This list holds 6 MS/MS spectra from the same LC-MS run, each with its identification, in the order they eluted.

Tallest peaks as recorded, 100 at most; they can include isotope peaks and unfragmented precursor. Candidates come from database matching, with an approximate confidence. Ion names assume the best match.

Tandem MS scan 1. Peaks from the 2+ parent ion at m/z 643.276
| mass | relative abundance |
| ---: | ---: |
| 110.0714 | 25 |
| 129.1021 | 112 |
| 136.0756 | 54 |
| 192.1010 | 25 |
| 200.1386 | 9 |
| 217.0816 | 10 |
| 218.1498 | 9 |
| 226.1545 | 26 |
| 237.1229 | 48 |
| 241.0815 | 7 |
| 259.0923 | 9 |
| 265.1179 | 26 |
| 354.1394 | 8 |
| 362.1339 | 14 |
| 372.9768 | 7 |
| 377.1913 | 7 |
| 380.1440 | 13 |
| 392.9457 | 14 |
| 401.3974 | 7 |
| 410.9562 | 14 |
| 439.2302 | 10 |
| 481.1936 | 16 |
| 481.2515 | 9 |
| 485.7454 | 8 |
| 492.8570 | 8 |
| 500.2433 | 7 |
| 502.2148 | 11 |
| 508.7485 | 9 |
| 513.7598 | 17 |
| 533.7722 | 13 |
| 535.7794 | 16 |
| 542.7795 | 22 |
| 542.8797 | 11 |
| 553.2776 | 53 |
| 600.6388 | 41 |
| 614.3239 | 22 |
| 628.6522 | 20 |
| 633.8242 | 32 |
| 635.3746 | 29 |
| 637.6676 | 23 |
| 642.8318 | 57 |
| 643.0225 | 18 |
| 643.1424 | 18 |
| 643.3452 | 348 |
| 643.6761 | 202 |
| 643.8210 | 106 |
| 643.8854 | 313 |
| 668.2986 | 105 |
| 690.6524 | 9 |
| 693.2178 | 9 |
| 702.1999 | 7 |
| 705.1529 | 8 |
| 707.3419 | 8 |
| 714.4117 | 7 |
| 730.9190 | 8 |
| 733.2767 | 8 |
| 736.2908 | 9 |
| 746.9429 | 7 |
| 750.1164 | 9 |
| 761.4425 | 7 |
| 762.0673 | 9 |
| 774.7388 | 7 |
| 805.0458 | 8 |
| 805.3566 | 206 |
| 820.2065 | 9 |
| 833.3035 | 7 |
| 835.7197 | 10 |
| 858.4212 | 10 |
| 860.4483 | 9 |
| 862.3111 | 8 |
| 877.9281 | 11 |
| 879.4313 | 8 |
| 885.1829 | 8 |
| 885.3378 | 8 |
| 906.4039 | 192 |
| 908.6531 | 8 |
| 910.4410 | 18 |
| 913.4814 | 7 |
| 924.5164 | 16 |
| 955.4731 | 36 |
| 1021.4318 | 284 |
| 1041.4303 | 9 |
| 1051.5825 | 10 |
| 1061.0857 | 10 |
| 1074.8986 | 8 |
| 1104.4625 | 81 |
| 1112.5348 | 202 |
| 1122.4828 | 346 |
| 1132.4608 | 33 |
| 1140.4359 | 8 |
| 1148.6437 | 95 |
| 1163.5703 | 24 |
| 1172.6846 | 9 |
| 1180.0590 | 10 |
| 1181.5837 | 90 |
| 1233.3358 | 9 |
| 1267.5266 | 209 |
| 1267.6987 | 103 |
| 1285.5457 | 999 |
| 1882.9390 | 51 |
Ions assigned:
439.2302 → y3 +TRY
553.2776 → y4 +N
668.2986 → y5 +D
805.3566 → y6 +H
906.4039 → y7 +T
1021.4318 → y8 +D
1122.4828 → y9 +T
265.1179 → b2 +YT
380.1440 → b3 +D
481.1936 → b4 +T
733.2767 → b6 +HD
1104.4625 → b9 +NTR
502.2148 → y8-H2O++
362.1339 → b3-H2O
237.1229 → a2
1285.5457 → precursor
354.1394 → int(DTH)
110.0714 → H immonium
136.0756 → Y immonium
Leading candidate: YTDTHDNTRY
How sure: 0.99
Mods: none
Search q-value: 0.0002

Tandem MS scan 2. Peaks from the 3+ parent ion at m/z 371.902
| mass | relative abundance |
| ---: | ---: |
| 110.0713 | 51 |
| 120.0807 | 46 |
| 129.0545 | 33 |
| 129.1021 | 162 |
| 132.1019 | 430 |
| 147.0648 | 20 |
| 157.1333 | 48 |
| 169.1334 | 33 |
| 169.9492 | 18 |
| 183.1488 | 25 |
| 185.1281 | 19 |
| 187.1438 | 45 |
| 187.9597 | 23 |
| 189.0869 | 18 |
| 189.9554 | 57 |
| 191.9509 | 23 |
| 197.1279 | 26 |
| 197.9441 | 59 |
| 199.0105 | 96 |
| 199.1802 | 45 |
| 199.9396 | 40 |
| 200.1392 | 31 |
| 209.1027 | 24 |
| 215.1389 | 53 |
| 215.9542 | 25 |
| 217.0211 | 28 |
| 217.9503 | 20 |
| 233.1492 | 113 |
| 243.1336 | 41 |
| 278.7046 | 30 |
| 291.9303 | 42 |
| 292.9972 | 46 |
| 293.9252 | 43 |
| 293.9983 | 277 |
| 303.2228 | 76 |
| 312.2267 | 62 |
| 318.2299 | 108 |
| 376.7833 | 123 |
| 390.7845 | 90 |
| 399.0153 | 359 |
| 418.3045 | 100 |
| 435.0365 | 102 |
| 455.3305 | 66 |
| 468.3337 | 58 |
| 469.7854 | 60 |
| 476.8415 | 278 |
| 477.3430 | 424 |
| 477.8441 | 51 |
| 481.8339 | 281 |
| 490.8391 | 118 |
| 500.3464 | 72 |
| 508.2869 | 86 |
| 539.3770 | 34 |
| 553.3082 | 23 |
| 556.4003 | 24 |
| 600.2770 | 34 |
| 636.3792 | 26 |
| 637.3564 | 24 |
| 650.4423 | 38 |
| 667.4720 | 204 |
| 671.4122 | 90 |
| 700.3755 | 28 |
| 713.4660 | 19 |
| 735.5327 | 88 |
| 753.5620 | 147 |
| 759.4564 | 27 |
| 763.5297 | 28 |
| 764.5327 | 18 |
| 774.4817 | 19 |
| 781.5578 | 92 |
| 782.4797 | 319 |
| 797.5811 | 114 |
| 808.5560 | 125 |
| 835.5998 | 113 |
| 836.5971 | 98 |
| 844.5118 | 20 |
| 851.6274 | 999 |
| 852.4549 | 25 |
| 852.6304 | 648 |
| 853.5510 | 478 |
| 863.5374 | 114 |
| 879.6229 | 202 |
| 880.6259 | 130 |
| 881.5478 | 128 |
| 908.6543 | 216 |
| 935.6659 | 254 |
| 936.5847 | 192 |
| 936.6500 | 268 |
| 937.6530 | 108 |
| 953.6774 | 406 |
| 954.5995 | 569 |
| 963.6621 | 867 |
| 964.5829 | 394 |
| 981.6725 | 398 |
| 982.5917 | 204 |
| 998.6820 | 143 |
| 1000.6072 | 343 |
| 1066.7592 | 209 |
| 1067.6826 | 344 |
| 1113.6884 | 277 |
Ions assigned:
132.1019 → y1 +L
233.1492 → y2 +T
713.4660 → y6
844.5118 → y7 +M
782.4797 → b6
881.5478 → b7 +V
982.5917 → b8 +T
215.1389 → y2-H2O
636.3792 → b5-H2O
637.3564 → b5-NH3
863.5374 → b7-H2O
964.5829 → b8-H2O
853.5510 → a7
954.5995 → a8
1113.6884 → precursor
Leading candidate: RLMPRKVTL
How sure: 0.90
Mods: none
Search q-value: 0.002

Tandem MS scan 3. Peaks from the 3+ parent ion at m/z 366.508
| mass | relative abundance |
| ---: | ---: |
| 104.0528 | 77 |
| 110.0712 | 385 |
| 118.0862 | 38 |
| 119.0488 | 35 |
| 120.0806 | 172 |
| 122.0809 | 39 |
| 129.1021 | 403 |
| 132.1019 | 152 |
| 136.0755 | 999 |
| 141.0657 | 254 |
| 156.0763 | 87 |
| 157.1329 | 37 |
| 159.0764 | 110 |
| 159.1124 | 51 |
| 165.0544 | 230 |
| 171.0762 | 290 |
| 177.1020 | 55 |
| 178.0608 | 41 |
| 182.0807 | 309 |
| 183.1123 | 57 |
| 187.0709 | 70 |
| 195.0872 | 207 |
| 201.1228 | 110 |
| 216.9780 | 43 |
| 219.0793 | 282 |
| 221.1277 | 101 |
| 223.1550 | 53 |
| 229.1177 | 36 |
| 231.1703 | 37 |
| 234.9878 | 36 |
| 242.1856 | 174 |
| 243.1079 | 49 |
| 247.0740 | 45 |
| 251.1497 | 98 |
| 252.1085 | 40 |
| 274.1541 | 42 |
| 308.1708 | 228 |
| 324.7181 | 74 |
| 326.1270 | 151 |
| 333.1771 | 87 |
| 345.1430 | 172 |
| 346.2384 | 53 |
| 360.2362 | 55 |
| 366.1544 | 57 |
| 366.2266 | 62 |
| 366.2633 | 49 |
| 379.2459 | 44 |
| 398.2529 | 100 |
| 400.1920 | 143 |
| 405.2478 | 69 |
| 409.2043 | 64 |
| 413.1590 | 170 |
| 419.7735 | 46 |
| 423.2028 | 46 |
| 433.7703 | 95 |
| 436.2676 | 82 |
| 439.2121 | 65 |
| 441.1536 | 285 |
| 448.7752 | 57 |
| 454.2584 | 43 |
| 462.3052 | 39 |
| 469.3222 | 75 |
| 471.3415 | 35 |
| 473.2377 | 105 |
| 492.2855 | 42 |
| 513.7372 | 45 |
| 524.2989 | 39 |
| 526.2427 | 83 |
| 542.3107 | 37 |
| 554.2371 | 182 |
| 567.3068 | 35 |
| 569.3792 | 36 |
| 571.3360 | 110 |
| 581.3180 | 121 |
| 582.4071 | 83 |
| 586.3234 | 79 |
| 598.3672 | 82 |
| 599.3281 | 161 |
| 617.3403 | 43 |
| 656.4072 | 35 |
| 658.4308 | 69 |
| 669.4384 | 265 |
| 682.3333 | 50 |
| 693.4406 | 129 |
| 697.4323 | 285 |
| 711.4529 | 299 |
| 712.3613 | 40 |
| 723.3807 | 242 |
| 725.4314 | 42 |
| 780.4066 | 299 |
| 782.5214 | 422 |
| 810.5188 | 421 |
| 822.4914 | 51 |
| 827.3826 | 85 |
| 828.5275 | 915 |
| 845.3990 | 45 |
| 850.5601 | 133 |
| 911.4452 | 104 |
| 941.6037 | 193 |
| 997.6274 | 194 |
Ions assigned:
182.0807 → y1 +Y
345.1430 → y2 +Y
473.2377 → y3 +K
586.3234 → y4 +L
723.3807 → y5 +H
780.4066 → y6 +G
911.4452 → y7 +M
513.7372 → y8++ +D
187.0709 → b2 +AD
159.0764 → a2
308.1708 → int(GHL)
326.1270 → int(MGH)
379.2459 → int(HLK)
405.2478 → int(LKY)
436.2676 → int(GHLK)
439.2121 → int(MGHL)
441.1536 → int(DMGH)
542.3107 → int(HLKY)
104.0528 → M immonium
110.0712 → H immonium
136.0755 → Y immonium
Leading candidate: ADMGHLKYY
How sure: 0.99
Mods: none
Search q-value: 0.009

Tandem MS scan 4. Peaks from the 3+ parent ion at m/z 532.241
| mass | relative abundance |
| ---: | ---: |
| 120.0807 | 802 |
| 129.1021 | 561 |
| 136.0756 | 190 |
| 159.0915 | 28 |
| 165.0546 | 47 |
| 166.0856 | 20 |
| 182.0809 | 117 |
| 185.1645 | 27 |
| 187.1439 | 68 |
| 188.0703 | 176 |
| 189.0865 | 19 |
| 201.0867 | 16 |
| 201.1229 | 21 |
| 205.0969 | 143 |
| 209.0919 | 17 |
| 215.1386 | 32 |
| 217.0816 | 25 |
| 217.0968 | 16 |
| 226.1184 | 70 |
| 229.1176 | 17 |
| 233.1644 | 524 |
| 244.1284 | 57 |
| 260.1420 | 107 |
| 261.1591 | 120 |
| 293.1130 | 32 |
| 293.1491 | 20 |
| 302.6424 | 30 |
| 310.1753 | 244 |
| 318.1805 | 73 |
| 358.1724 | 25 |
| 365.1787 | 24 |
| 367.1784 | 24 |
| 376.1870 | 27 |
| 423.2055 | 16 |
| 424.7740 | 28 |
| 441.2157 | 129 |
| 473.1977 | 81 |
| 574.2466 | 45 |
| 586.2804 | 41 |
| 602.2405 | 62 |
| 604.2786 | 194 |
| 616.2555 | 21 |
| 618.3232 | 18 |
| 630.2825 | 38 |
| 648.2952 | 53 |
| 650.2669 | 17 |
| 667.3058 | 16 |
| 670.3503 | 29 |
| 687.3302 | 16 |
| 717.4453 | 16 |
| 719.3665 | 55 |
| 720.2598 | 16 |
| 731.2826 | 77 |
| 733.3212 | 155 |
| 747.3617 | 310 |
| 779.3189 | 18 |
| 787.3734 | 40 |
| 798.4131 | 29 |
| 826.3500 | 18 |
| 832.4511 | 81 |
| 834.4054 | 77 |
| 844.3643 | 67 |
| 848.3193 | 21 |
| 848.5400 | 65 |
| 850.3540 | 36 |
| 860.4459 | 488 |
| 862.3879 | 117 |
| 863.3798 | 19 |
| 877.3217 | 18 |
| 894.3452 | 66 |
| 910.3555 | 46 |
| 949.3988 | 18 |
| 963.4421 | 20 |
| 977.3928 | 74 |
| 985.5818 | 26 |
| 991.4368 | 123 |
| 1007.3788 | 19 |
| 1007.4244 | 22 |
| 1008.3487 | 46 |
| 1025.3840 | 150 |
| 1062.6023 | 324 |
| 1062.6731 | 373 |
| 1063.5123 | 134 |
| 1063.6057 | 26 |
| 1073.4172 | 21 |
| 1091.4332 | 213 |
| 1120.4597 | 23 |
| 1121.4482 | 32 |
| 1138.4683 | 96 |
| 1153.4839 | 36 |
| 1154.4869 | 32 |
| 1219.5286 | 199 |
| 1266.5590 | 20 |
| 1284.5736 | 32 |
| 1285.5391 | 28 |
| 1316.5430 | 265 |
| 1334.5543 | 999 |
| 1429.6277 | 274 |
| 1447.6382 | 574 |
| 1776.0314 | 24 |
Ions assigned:
182.0809 → y1 +Y
310.1753 → y2 +K
441.2157 → y3 +M
604.2786 → y4 +Y
302.6424 → y4++
733.3212 → y5 +E
977.3928 → y7 +DE
1091.4332 → y8 +N
1219.5286 → y9 +K
1334.5543 → y10 +D
1447.6382 → y11 +L
261.1591 → b2 +FL
376.1870 → b3 +D
618.3232 → b5 +KN
367.1784 → b6++ +D
862.3879 → b7 +E
991.4368 → b8 +E
1285.5391 → b10 +YM
293.1491 → y2-NH3
423.2055 → y3-H2O
1073.4172 → y8-H2O
1316.5430 → y10-H2O
1429.6277 → y11-H2O
358.1724 → b3-H2O
244.1284 → b4-NH3++
233.1644 → a2
963.4421 → a8
201.1229 → int(LD-CO)
229.1176 → int(LD)
260.1420 → int(MK)
293.1130 → int(EY)
473.1977 → int(DKND)
120.0807 → F immonium
136.0756 → Y immonium
Leading candidate: FLDKNDEEYMKY
How sure: 0.99
Mods: none
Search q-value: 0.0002

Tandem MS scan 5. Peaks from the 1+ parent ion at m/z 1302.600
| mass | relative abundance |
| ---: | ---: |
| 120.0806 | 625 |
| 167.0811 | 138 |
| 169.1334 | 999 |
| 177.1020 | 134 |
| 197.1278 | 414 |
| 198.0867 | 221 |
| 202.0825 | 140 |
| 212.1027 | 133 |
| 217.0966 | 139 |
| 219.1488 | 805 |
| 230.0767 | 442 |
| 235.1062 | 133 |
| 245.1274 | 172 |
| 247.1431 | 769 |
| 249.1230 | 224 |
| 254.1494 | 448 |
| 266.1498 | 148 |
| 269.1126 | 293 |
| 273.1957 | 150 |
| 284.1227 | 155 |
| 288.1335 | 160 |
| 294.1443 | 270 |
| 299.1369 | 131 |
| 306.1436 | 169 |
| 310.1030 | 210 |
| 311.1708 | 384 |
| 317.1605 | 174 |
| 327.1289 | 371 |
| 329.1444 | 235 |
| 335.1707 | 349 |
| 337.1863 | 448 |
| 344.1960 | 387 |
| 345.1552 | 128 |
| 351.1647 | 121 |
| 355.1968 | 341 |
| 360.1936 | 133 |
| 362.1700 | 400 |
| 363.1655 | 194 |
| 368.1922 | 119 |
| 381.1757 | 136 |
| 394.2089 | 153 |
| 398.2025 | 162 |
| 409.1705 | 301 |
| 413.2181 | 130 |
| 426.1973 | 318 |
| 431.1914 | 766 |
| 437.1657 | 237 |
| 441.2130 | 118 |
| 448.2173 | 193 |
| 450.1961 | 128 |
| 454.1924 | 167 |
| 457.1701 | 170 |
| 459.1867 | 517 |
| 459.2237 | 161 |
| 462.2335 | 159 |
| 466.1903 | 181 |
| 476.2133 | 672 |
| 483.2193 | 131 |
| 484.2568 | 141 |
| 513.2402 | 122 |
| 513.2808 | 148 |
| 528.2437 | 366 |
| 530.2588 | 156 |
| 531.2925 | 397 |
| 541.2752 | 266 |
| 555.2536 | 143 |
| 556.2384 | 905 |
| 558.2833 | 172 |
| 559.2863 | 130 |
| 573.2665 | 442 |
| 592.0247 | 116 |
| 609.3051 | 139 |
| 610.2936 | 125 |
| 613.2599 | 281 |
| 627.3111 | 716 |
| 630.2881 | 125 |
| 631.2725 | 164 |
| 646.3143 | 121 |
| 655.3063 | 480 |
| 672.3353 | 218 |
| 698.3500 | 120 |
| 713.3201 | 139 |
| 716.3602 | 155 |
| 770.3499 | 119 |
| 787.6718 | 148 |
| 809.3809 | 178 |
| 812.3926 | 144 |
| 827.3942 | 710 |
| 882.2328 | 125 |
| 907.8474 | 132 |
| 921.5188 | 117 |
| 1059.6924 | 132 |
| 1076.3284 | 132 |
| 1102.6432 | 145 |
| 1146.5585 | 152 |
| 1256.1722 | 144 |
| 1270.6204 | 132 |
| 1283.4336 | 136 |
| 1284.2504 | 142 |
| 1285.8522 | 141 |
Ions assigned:
269.1126 → y2 +SY
631.2725 → y6
827.3942 → y8 +PV
247.1431 → b2 +FV
362.1700 → b3 +D
476.2133 → b4 +N
573.2665 → b5 +P
672.3353 → b6 +V
613.2599 → y6-H2O
809.3809 → y8-H2O
655.3063 → b6-NH3
812.3926 → b8-H2O
219.1488 → a2
448.2173 → a4
254.1494 → int(PVG)
288.1335 → int(TGF-H2O)
306.1436 → int(TGF)
311.1708 → int(NPV)
327.1289 → int(DNP)
329.1444 → int(VDN)
355.1968 → int(PVGT)
363.1655 → int(GTGF)
368.1922 → int(NPVG)
426.1973 → int(VDNP)
559.2863 → int(PVGTGF)
120.0806 → F immonium
Leading candidate: FVDNPVGTGFSY
How sure: 0.99
Mods: none
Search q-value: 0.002

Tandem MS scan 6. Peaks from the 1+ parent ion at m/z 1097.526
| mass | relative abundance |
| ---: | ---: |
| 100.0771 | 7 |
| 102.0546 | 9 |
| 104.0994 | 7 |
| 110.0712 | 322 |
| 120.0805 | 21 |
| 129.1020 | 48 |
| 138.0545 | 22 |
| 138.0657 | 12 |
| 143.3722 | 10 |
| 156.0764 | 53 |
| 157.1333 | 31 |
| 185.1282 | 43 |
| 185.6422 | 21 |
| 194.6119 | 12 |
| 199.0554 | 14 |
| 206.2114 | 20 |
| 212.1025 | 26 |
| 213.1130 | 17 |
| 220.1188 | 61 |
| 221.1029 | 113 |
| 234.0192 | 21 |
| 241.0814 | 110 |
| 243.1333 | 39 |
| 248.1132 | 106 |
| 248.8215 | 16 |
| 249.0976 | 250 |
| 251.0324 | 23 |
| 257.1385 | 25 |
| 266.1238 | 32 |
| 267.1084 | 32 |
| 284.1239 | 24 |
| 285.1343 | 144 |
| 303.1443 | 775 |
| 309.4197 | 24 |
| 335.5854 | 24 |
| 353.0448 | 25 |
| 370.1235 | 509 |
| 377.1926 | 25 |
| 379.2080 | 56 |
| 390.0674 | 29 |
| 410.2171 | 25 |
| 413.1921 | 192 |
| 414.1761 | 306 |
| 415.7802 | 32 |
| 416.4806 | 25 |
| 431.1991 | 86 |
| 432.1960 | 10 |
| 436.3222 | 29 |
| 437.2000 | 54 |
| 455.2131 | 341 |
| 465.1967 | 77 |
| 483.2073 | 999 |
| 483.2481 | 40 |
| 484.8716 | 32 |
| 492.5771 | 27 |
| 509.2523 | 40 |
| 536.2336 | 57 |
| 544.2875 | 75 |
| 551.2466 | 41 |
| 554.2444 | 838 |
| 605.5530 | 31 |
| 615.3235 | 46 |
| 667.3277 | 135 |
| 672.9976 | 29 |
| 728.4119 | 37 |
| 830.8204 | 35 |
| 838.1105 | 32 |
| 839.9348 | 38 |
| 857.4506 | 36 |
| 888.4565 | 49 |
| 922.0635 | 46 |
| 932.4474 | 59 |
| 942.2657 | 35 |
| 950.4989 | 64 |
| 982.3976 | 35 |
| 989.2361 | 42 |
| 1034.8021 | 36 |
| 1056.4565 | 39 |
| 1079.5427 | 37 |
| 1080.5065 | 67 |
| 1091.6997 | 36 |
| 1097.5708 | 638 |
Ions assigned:
303.1443 → y2 +HF
431.1991 → y3 +Q
544.2875 → y4 +L
615.3235 → y5 +A
728.4119 → y6 +L
857.4506 → y7 +E
241.0814 → b2 +(-17.03)-QE
370.1235 → b3 +E
483.2073 → b4 +L
554.2444 → b5 +A
667.3277 → b6 +L
932.4474 → b8 +QH
285.1343 → y2-H2O
413.1921 → y3-H2O
465.1967 → b4-H2O
536.2336 → b5-H2O
455.2131 → a4
1080.5065 → precursor-NH3
157.1333 → int(LA-CO)
185.1282 → int(LA)
243.1333 → int(EL)
266.1238 → int(QH)
379.2080 → int(LQH)
102.0546 → E immonium
110.0712 → H immonium
120.0805 → F immonium
Leading candidate: (-17.03)-QEELALQHF
How sure: 0.99
Mods: cyclisation to pyroglutamate on the N-terminus
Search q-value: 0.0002

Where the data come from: Source species: Homo sapiens. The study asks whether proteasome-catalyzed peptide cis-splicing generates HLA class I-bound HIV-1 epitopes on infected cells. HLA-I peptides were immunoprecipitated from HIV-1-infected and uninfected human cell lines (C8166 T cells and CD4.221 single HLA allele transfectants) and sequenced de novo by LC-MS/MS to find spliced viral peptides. Cells lysed, HLA-I complexes immunoprecipitated with W6/32, peptides acid-eluted, RP-HPLC fractionated (odd/even pools without beta2-microglobulin), label-free LC-MS/MS on Orbitrap Fusion Lumos with de novo sequencing. The sample: strain: C8166; material: T cell line cells; treatment: uninfected; extract: HLA class I-bound peptides (W6/32 immunoprecipitation). No protease was added before measurement. MS instrument: Orbitrap Fusion Lumos.